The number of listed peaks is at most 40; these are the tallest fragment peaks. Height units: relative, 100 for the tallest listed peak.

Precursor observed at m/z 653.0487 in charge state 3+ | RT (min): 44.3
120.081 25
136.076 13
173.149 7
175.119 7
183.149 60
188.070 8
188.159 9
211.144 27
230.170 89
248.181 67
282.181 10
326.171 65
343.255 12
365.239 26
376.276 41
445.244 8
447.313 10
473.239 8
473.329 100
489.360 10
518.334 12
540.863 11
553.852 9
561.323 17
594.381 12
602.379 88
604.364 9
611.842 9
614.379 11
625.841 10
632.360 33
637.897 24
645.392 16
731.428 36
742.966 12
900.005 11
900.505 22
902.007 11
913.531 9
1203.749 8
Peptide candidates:
#1 [TMT6plex]-LYRPFQSELFAK[TMT6plex] 0.99
Theoretical neutral mass: 1956.1239 Da; Matched intensity: 25%; From protein: Mitogen-activated protein kinase 12 (Mapk12, Q63538); Order not shown by the fragments: Y2-S7
Annotated peaks:
120.081 25 Imm-F
136.076 13 Imm-Y
173.149 7 unassigned
175.119 7 unassigned
183.149 60 unassigned
188.070 8 unassigned
188.159 9 unassigned
211.144 27 unassigned
230.170 89 whole tag
248.181 67 unassigned
282.181 10 unassigned
326.171 65 unassigned
343.255 12 b1
365.239 26 unassigned
376.276 41 y1
445.244 8 unassigned
447.313 10 y2
473.239 8 unassigned
473.329 100 unassigned
489.360 10 unassigned
518.334 12 unassigned
540.863 11 unassigned
553.852 9 unassigned
561.323 17 b7(2+)
594.381 12 y3
602.379 88 unassigned
604.364 9 unassigned
611.842 9 unassigned
614.379 11 unassigned
625.841 10 b8(2+)
632.360 33 unassigned
637.897 24 unassigned
645.392 16 b3-NH3
731.428 36 unassigned
742.966 12 unassigned
900.005 11 unassigned
900.505 22 unassigned
902.007 11 unassigned
913.531 9 unassigned
1203.749 8 unassigned

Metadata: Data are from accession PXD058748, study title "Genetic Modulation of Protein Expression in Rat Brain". The sample is from Rattus norvegicus. The peptides come from proteins digested with trypsin. MS instrument: Orbitrap Fusion | fragmentation: HCD.